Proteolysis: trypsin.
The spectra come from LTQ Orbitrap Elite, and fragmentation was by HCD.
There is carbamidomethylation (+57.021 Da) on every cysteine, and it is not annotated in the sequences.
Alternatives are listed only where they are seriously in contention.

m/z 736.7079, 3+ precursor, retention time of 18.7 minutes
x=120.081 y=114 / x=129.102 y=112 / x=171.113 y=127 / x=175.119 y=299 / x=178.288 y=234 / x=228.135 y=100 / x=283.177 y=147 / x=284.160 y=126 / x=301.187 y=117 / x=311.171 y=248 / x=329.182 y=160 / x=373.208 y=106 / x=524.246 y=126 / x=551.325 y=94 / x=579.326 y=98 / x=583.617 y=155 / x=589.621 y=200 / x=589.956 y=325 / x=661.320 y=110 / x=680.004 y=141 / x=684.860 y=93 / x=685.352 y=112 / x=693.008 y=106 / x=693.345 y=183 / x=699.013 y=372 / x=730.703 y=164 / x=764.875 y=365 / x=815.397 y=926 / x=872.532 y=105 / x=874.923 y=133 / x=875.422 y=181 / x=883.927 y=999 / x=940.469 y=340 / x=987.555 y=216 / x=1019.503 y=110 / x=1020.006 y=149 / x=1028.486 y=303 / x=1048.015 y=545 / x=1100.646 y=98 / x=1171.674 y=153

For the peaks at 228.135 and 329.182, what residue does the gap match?
The gap is 101.047, which matches threonine (T), residue mass 101.048.

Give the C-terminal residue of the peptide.
Arginine, written R.

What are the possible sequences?
IGGTLHTCALRPM[+15.9949]FIYGER
Estimated confidence: 0.85
Also possible: IGGTLHTCALRPMYIYGER (0.05)

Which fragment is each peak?
y1 at 175.119; y4 at 524.246; y8 at 1028.486; y11^2 at 684.860; y12^2 at 764.875; y13^2 at 815.397; y14^2 at 883.927; y15^2 at 940.469; y17^2 at 1019.503; y17^3 at 680.004; y18^2 at 1048.015; y18^3 at 699.013; b2 at 171.113; b3 at 228.135; b4 at 329.182; b6 at 579.326; y14-H2O^2 at 874.923; y14-NH3^2 at 875.422; b4-H2O at 311.171; a4 at 301.187; precursor-H2O^3 at 730.703; immonium F at 120.081; y17^2 M+1 at 1020.006